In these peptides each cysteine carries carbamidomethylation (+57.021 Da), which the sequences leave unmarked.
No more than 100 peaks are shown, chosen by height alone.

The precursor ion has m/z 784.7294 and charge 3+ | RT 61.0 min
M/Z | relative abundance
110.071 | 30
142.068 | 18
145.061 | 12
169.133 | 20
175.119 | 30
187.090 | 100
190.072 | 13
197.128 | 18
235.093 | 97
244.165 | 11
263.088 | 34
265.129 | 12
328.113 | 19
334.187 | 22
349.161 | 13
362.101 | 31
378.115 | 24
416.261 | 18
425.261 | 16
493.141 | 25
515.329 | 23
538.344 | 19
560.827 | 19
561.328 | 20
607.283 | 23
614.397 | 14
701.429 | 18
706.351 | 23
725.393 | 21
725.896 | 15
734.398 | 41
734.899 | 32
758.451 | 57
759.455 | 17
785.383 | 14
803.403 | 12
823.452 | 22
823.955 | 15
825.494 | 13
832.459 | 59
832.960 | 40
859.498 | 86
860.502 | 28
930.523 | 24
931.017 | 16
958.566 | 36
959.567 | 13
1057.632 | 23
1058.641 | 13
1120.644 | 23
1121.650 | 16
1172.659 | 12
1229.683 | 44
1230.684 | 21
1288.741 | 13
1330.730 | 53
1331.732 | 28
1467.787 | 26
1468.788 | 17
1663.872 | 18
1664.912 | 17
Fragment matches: 175.119 y1, 416.261 y3, 515.329 y4, 614.397 y5, 701.429 y6, 758.451 y7, 859.498 y8, 958.566 y9, 1057.632 y10, 1172.659 y11, 1229.683 y12, 1330.730 y13, 1467.787 y14, 734.398 y14++, 832.459 y16++, 930.523 y18++, 263.088 b2, 378.115 b3, 493.141 b4, 725.393 y14-H2O++, 823.452 y16-H2O++, 235.093 a2, 145.061 internal-GS, 169.133 internal-PV-CO, 197.128 internal-PV, 328.113 internal-DDP, 334.187 internal-PVH, 362.101 internal-MDD, 607.283 internal-PVHTGD, 110.071 Imm-H, 725.896 y14-H2O++ isotope, 734.899 y14++ isotope, 759.455 y7 isotope, 823.955 y16-H2O++ isotope, 832.960 y16++ isotope, 860.502 y8 isotope, 931.017 y18++ isotope, 959.567 y9 isotope, 1058.641 y10 isotope, 1230.684 y12 isotope, 1331.732 y13 isotope, 1468.788 y14 isotope
Plausible peptides:
1. MMDDPVPVHTGDVVTGSVVLQR	0.99
Modified residues: none | Molecular formula: C100H166N28O33S2 | Monoisotopic mass: 2351.1614 Da | Mass error: +2.1 ppm | Intensity explained: 76% | Protein match: Protein arginine N-methyltransferase 2 (PRMT2, P55345) | Residues: 376-397

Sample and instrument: Sample organism: Homo sapiens. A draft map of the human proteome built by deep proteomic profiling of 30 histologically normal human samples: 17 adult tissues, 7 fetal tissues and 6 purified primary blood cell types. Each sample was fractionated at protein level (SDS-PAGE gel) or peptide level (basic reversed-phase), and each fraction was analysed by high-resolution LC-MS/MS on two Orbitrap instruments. Sample details: clinical group: histologically normal; time: adult; material: urinary bladder; extract: basic reversed-phase peptide fractionation; method: basic reversed-phase fractionation, LTQ Orbitrap Elite; fraction: 11. Note that fragmentation was by HCD.